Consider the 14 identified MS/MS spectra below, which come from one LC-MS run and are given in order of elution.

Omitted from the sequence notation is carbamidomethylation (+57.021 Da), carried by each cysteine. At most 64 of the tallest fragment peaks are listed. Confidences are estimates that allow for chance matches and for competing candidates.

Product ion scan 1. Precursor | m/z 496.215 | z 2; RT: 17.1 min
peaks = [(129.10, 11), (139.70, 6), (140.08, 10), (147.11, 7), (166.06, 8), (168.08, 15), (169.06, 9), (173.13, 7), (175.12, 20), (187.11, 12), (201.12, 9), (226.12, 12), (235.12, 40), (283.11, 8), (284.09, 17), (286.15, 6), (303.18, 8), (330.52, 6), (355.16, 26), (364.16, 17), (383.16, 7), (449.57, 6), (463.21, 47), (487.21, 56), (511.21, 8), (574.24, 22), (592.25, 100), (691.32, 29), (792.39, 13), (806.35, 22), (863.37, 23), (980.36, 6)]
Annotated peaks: y4 at 592.25; parent-H2O++ at 487.21; y3 at 463.21; y5 at 691.32; y7 at 863.37; y6 at 806.35; y4-H2O at 574.24; y1 at 175.12; b3-NH3 at 284.09; b2-H2O at 168.08; b2-NH3 at 169.06; b3-H2O at 283.11; y2 at 303.18; b4-NH3 at 383.16; y2-NH3 at 286.15
Putative IDs:
1. QGDVECQR (confidence 99%)
Protein's organism: Homo sapiens

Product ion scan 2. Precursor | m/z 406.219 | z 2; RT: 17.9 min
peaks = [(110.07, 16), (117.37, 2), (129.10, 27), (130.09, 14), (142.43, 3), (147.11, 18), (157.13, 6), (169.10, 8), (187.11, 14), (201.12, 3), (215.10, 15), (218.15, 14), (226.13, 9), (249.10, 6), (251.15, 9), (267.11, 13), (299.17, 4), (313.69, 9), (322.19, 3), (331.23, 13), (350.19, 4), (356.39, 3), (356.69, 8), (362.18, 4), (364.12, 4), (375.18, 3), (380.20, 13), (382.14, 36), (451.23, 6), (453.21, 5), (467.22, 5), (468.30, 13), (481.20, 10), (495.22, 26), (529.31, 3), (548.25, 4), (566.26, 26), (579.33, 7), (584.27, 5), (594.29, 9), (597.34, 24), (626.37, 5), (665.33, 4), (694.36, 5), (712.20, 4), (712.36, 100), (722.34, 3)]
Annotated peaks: y6 at 712.36; internal-DEH at 382.14; y1-H2O at 129.10; internal-DEHL at 495.22; y5 at 597.34; y1 at 147.11; immonium H at 110.07; b2 at 215.10; y1-NH3 at 130.09; a2 at 187.11; y2 at 218.15; y3 at 331.23; internal-EH at 267.11; y4 at 468.30; internal-EHL at 380.20; b4 at 481.20; b5 at 594.29; internal-HL at 251.15; y6++ at 356.69; y5-H2O at 579.33; internal-EHLA at 451.23; internal-EH-H2O at 249.10; a4 at 453.21; y6-H2O at 694.36; y5++ at 299.17; internal-DEH-H2O at 364.12; b6 at 665.33; y2-NH3 at 201.12; internal-HLA at 322.19
Putative IDs:
1. VDEHLAK (confidence 99%)
Protein's organism: Homo sapiens

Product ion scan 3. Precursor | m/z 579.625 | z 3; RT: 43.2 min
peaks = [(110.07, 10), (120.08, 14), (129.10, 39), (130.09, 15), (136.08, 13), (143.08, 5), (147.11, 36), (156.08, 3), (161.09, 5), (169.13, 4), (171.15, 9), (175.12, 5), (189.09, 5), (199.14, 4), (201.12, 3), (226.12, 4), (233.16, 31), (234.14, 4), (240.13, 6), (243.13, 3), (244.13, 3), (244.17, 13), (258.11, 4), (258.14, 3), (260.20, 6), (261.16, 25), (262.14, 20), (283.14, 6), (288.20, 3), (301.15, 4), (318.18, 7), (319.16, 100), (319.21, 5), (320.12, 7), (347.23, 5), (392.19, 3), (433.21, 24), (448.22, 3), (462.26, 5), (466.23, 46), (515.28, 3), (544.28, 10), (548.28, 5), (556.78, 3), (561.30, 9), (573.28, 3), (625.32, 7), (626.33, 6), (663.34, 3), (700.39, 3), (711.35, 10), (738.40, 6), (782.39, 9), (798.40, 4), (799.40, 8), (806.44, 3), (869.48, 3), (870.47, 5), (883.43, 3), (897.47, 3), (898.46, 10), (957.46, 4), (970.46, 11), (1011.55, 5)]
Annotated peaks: y1-H2O at 129.10; y1 at 147.11; y1-NH3 at 130.09; immonium Y at 136.08; y5 at 625.32; b2-H2O at 240.13; y6 at 738.40; y4 at 462.26; y3 at 347.23; y2 at 234.14; b4 at 515.28; b2 at 258.14; b9++ at 556.78
Putative IDs:
1. KEKEPEEELYDLSK (confidence 99%)
Protein's organism: Homo sapiens

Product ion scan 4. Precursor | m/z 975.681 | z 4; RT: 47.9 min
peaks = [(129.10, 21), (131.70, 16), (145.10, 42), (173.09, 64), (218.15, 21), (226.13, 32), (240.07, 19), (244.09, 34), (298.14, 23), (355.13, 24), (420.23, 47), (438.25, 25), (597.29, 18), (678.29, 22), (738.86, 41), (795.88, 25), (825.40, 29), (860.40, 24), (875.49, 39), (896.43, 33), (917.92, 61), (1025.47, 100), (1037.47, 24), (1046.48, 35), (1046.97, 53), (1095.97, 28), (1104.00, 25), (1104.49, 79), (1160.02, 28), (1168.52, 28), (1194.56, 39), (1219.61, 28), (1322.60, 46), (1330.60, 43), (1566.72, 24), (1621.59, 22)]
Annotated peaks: b10 at 1025.47; y31+++ at 1104.49; b2 at 173.09; y18++ at 917.92; y4 at 420.23; b13 at 1322.60; a2 at 145.10; y15++ at 738.86; y8 at 875.49; y20++ at 1046.48; internal-EN at 244.09; b9 at 896.43; b8 at 825.40; y12 at 1219.61; y16++ at 795.88; y8++ at 438.25; y21++ at 1104.00; y17++ at 860.40; y20-H2O++ at 1037.47; internal-AEP at 298.14; y2 at 218.15; y1-H2O at 129.10; b12++ at 597.29
Putative IDs:
1. TAMSTPHVAEPAENEQDEQDENGAEASADLRADAMAK (confidence 90%)
Protein's organism: Homo sapiens

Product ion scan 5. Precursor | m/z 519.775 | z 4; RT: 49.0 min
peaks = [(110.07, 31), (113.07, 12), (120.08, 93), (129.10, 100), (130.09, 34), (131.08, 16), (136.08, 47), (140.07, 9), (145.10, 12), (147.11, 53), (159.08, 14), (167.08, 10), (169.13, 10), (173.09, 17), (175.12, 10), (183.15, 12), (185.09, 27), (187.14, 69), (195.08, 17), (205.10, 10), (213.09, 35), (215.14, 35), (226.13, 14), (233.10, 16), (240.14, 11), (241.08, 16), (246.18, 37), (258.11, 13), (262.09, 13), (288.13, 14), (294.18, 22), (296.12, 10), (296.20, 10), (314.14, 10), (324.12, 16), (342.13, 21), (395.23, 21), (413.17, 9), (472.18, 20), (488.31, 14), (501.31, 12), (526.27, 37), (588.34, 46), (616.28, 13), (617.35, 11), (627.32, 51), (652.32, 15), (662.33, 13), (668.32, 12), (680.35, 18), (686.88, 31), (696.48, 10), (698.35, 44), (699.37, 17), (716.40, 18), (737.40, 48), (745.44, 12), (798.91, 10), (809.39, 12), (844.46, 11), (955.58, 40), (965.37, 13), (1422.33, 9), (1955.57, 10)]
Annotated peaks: y1-H2O at 129.10; y1 at 147.11; y12++ at 737.40; y8 at 955.58; y2 at 246.18; y1-NH3 at 130.09; y11++ at 686.88; b4-H2O at 472.18; b2-NH3 at 241.08; y4 at 488.31; b2 at 258.11; y6 at 745.44; y14++ at 844.46; y5 at 617.35
Putative IDs:
1. QEMTLTCEKPIKELEVK (confidence 99%)
Protein's organism: Homo sapiens

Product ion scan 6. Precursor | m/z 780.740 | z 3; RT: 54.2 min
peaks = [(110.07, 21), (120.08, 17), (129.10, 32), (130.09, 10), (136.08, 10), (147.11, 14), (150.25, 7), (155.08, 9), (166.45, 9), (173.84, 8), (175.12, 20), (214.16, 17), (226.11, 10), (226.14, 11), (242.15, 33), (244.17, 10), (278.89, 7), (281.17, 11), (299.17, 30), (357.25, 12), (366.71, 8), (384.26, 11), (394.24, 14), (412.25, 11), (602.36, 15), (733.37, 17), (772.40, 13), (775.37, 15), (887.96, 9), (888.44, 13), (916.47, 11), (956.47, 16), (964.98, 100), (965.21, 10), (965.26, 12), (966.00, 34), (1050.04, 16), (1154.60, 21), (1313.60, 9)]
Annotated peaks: y17++ at 964.98; b2 at 242.15; b3 at 299.17; immonium H at 110.07; y9 at 1154.60; y1 at 175.12; immonium F at 120.08; a2 at 214.16; b15++ at 733.37; y19++ at 1050.04; y17-NH3++ at 956.47; b4-H2O at 394.24; y16++ at 916.47; b4 at 412.25; a4 at 384.26; b3-H2O at 281.17; immonium Y at 136.08; y15++ at 887.96; internal-PG at 155.08
Putative IDs:
1. QLGLPGPPDVPDHAAYHPFRR (confidence 90%)
Protein's organism: Homo sapiens

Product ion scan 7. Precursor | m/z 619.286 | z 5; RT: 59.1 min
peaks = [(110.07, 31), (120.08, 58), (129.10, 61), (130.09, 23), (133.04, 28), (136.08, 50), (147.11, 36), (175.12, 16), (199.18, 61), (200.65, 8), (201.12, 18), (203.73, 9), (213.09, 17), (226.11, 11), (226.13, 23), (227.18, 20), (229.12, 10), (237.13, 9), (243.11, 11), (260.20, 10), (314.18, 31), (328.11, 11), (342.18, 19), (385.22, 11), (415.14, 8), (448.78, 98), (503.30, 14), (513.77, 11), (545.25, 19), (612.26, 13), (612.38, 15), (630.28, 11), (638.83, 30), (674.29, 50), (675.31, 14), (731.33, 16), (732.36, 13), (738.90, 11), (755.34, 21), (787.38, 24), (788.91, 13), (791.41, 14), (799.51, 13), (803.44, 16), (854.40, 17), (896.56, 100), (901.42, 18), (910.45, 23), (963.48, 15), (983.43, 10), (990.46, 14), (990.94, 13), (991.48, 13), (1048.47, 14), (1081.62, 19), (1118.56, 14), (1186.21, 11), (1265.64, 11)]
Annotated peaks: immonium F at 120.08; immonium Y at 136.08; b5 at 674.29; immonium H at 110.07; y10++ at 638.83; immonium C(cam) at 133.04; b6 at 787.38; y15++ at 910.45; b4 at 545.25; b7 at 901.42; y1 at 175.12; y18+++ at 731.33; y16++ at 990.46; b3 at 385.22; y8++ at 513.77
Putative IDs:
1. REVCELNPDCDELADHIGFQEAYRR (confidence 90%)
Protein's organism: Homo sapiens

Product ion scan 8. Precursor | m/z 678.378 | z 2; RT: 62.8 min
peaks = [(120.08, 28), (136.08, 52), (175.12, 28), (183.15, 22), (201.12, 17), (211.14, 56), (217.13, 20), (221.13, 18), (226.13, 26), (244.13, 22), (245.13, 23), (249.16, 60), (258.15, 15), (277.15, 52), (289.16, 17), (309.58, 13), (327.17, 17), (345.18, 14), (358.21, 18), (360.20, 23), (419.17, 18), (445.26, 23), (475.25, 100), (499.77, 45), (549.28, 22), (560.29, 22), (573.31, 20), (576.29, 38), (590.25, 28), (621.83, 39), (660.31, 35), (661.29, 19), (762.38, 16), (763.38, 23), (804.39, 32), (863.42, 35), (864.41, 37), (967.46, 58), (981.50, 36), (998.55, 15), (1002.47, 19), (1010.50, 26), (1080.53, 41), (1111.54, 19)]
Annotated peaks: b2 at 211.14; y8++ at 499.77; y10++ at 621.83; y8-NH3 at 981.50; y1 at 175.12; immonium F at 120.08; y3 at 445.26; y4 at 560.29; a2 at 183.15; y9++ at 573.31; b3 at 358.21; y2 at 289.16; y8 at 998.55
Putative IDs:
1. LPFPIIDDRNR (confidence 99%)
Protein's organism: Homo sapiens

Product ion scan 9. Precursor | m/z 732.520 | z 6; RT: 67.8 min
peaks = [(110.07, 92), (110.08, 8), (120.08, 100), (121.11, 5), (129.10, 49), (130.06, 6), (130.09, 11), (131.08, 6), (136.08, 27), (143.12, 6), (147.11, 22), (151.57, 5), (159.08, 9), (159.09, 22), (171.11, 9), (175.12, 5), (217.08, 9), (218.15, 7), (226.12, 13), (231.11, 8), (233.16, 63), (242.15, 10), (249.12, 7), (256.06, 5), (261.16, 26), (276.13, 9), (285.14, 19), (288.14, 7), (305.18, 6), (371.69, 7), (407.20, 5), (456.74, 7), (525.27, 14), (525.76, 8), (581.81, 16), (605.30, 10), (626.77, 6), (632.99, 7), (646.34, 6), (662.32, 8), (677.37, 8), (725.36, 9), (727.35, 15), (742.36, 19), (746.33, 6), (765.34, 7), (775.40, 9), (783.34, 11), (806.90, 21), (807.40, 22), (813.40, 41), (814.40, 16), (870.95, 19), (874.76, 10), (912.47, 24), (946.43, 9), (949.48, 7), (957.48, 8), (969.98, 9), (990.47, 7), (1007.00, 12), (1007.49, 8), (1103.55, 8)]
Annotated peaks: immonium F at 120.08; immonium H at 110.07; a2 at 233.16; y1-H2O at 129.10; y7 at 813.40; immonium Y at 136.08; b2 at 261.16; y8 at 912.47; y14++ 13C at 807.40; immonium W at 159.09; y1 at 147.11; y14++ at 806.90; y6 at 742.36; y15++ at 870.95; internal-FH at 285.14; y10++ at 581.81; y9++ at 525.27; y1-NH3 at 130.09; y24+++ at 874.76; y5 at 605.30; y13++ at 725.36; internal-VA at 171.11; internal-SE at 217.08; internal-FQ at 276.13; internal-SA at 159.08; b7 at 957.48; y8++ at 456.74; y6++ at 371.69; y17+++ at 632.99; y2 at 218.15; internal-VA-CO at 143.12; internal-SA-CO at 131.08; y3 at 305.18; y11++ at 646.34; y7++ at 407.20
Putative IDs:
1. LFQFHFHWGSTNEHGSEHTVDGVKYSAELHVAHWNSAK (confidence 90%)
Protein's organism: Homo sapiens

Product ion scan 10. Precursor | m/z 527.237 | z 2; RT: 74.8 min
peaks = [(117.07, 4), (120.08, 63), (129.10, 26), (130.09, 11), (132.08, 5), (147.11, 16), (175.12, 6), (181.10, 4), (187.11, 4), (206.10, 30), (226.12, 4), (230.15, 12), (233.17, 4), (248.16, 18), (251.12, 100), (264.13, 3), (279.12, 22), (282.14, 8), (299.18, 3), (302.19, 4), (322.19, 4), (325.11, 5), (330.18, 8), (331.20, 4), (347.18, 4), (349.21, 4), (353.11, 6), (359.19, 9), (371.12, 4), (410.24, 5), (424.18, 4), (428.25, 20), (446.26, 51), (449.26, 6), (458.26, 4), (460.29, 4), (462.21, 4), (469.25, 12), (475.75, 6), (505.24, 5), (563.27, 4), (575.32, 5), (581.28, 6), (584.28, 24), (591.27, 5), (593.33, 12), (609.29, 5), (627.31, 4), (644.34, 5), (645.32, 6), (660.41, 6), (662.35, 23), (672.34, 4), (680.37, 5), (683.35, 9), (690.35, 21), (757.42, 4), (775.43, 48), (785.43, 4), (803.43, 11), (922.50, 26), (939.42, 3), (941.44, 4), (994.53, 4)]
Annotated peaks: immonium F at 120.08; y4 at 584.28; y3 at 469.25; y5 at 683.35; y1 at 175.12; b4-H2O at 353.11; y2 at 322.19; b4 at 371.12
Putative IDs:
1. (pyro)-QDGSVDFFR (confidence 99%)
Protein's organism: Homo sapiens

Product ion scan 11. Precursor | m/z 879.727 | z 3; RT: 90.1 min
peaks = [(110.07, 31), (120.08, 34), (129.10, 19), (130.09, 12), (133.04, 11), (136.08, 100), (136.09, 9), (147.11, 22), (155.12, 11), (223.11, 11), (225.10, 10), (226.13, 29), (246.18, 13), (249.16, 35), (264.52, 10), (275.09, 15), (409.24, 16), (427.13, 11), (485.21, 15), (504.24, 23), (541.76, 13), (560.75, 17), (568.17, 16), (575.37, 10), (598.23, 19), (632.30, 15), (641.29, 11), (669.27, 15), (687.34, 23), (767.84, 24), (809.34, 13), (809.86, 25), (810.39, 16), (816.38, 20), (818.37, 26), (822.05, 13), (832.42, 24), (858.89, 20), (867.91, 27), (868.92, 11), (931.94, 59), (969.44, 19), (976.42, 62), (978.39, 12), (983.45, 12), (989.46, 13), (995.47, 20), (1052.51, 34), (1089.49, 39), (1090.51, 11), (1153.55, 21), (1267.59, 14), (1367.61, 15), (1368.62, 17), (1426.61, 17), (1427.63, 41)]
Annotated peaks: immonium Y at 136.08; y7 at 976.42; y8 at 1089.49; a2 at 249.16; immonium F at 120.08; immonium H at 110.07; internal-FNLE at 504.24; y5 at 687.34; y1 at 147.11; y6 at 816.38; y1-H2O at 129.10; b7 at 969.44; y11 at 1426.61; b11-NH3 at 1368.62; internal-CEYD at 568.17; y3 at 409.24; b7++ at 485.21; b11-H2O at 1367.61; b8++ at 541.76; y2 at 246.18; y1-NH3 at 130.09; b10-NH3++ at 641.29; immonium C(cam) at 133.04
Putative IDs:
1. LYFM(ox)HFNLESSYLCEYDYVK (confidence 99%)
Protein's organism: Homo sapiens

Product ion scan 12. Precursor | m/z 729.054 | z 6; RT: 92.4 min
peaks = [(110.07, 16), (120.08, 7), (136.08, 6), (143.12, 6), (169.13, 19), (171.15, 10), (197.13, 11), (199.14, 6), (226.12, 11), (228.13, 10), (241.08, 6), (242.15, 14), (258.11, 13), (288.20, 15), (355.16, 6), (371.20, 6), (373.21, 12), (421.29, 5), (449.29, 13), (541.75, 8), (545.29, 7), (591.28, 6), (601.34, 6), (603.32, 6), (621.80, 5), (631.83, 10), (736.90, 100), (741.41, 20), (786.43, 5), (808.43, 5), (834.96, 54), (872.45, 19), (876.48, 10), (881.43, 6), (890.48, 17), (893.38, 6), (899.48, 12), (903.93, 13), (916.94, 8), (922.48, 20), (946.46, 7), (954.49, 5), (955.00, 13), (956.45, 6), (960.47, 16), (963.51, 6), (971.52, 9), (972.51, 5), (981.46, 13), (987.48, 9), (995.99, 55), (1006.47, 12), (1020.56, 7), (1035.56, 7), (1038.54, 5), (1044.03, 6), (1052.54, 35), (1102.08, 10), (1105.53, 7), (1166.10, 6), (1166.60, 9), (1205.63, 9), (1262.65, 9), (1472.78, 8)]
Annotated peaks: y13++ at 736.90; b17++ at 995.99; y15++ at 834.96; b18++ at 1052.54; y6 at 741.41; b8 at 922.48; y7 at 872.45; internal-PV-CO at 169.13; y16-H2O++ at 890.48; b16++ at 960.47; immonium H at 110.07; internal-IQ at 242.15; y17-NH3++ at 955.00; b15++ at 903.93; b4 at 449.29; internal-QE at 258.11; y16++ at 899.48; internal-PV at 197.13; a2 at 171.15; b19++ at 1102.08; internal-NI at 228.13; y11++ at 631.83; b20++ 13C at 1166.60; y8 at 971.52; y11 at 1262.65; y10 at 1205.63; b17-NH3++ at 987.48; y13 at 1472.78; y4 at 545.29; immonium F at 120.08; b9 at 1035.56; b18-NH3++ at 1044.03; y17++ at 963.51; internal-PLGPHV at 601.34; internal-QEP at 355.16; b2 at 199.14; immonium Y at 136.08; b20++ at 1166.10; y10++ at 603.32; b7 at 808.43; y14++ at 786.43; y8-NH3 at 954.49; a4 at 421.29
Putative IDs:
1. VVLHPDFNIQNYNHDIALVQLQEPVPLGPHVMPVCLPR (confidence 99%)
Protein's organism: Homo sapiens

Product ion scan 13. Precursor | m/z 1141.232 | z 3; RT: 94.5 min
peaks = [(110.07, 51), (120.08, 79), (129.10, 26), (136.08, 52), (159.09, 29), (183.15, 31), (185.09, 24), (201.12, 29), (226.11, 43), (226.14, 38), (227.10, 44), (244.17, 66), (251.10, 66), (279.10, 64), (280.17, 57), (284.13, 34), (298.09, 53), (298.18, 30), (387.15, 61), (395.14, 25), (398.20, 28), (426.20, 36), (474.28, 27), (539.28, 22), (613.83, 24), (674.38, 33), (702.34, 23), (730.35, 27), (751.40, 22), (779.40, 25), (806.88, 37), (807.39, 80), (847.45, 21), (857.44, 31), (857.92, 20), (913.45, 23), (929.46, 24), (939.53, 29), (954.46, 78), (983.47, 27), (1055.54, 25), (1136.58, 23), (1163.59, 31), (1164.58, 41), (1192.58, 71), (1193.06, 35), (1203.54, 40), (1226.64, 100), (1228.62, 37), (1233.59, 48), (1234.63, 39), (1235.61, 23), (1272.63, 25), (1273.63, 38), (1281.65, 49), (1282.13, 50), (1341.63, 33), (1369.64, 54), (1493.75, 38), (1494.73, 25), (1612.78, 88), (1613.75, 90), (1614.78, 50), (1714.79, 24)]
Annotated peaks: y10 at 1226.64; y14 at 1612.78; b7 at 807.39; immonium F at 120.08; b8 at 954.46; y2 at 244.17; internal-PSSD at 387.15; internal-PLS-H2O at 280.17; immonium H at 110.07; b11-H2O at 1233.59; b10 at 1164.58; y22++ at 1234.63; b13 at 1493.75; y14++ at 806.88; b4 at 426.20; internal-PLS at 298.18; a4 at 398.20; y1-H2O at 129.10; y7 at 929.46; a2 at 185.09; y10++ at 613.83; b5 at 539.28
Putative IDs:
1. (pyro)-QTNVLMHFPLSLESQTPSSDPLSCQFLHPK (confidence 90%)
Protein's organism: Homo sapiens

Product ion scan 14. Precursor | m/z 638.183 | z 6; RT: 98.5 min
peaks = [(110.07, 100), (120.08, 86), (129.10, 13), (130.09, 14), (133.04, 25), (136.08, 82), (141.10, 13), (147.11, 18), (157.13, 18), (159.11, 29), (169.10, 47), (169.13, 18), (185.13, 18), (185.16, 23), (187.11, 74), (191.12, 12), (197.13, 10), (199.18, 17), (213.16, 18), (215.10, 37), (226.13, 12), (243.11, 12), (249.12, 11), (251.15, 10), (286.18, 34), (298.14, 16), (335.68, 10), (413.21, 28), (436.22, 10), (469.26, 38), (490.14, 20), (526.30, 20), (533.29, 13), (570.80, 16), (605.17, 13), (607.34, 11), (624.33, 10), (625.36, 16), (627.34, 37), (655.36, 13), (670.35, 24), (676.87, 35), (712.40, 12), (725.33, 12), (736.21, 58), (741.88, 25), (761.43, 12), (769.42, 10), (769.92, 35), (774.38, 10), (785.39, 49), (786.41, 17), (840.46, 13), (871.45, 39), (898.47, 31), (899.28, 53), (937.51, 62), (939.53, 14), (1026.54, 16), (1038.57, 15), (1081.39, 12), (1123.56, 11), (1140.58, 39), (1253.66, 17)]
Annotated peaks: immonium H at 110.07; immonium F at 120.08; a2 at 187.11; y9 at 937.51; y9++ at 469.26; b2 at 215.10; internal-TLA at 286.18; immonium C(cam) at 133.04; y14++ at 741.88; y6 at 670.35; y1 at 147.11; internal-PAE at 298.14; y10 at 1038.57; y1-NH3 at 130.09; y1-H2O at 129.10; y8 at 840.46; y5 at 533.29; y6++ at 335.68; y7 at 769.42
Putative IDs:
1. VDPVNFKLLSHCLLVTLAAHLPAEFTPAVHASLDK (confidence 90%)
Protein's organism: Homo sapiens

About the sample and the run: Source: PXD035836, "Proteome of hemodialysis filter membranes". The sample was taken from Homo sapiens. Sample conditions: material: hemodialysis membrane eluate; clinical group: end stage renal disease; treatment: hemodialysis; extract: chaotropic buffer elution; time: day 5; method: Orbitrap Exploris 480 with FAIMS. The proteins had been digested by trypsin. MS/MS fragmentation: HCD.